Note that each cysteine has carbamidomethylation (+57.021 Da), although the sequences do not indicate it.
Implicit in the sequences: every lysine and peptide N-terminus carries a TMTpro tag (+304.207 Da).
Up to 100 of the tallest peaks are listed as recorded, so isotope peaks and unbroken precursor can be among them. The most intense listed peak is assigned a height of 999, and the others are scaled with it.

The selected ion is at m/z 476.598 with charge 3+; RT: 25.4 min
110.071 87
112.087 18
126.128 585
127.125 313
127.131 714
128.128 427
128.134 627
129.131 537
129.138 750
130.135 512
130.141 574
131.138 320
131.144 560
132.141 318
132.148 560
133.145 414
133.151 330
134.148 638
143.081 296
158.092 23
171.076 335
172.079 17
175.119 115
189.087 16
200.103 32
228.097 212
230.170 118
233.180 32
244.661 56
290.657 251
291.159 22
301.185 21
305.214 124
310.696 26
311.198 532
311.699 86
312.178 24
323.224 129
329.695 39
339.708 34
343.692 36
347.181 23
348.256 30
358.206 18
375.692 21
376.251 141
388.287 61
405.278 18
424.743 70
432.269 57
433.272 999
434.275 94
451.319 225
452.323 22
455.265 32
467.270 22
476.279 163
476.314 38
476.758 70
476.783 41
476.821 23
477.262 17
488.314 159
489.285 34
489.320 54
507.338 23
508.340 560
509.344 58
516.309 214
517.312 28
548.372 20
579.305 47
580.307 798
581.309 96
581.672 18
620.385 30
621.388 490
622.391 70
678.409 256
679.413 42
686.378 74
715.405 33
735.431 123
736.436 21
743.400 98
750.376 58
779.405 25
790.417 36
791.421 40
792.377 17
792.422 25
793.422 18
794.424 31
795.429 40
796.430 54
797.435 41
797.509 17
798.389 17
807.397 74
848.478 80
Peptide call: AGM(ox)P(ox)GGP(ox)GK
Probability: 90%
Mods: oxidation on M3, oxidation on P4 and oxidation on P7
Molecular formula: C48[13C]14H104N12[15N]4O19S
Monoisotopic mass: 1426.7735 Da
Observed mass: 1426.772 Da
Assigned peaks:
433.272  b2
580.307  b3
129.138  reporter ion
127.131  reporter ion
134.148  reporter ion
128.134  reporter ion
126.128  reporter ion
130.141  reporter ion
132.148  reporter ion
508.340  y2
131.144  reporter ion
129.131  reporter ion
311.198  y3 2+
130.135  reporter ion
621.388  y3
128.128  reporter ion
133.145  reporter ion
171.076  internal P(ox)G
133.151  reporter ion
131.138  reporter ion
132.141  reporter ion
127.125  reporter ion
143.081  internal P(ox)G-CO
678.409  y4
451.319  y1
516.309  b3-CH4SO
228.097  internal P(ox)GG
376.251  b1
305.214  intact tag
735.431  y5
743.400  b6-CH4SO
581.309  b3 13C
434.275  b2 13C
311.699  y3 2+ 13C
848.478  y6
807.397  b6
686.378  b5-CH4SO
622.391  y3 13C
424.743  y6 2+
509.344  y2 13C
750.376  b5
679.413  y4 13C
339.708  y4 2+
455.265  precursor-CH4SO 3+
348.256  a1
517.312  b3-CH4SO 13C
779.405  a6
452.323  y1 13C
736.436  y5 13C
405.278  a2
172.079  internal P(ox)G 13C

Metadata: Sample: Homo sapiens. The enzyme used for digestion was trypsin. Instrument and fragmentation method: Orbitrap Exploris 480, HCD.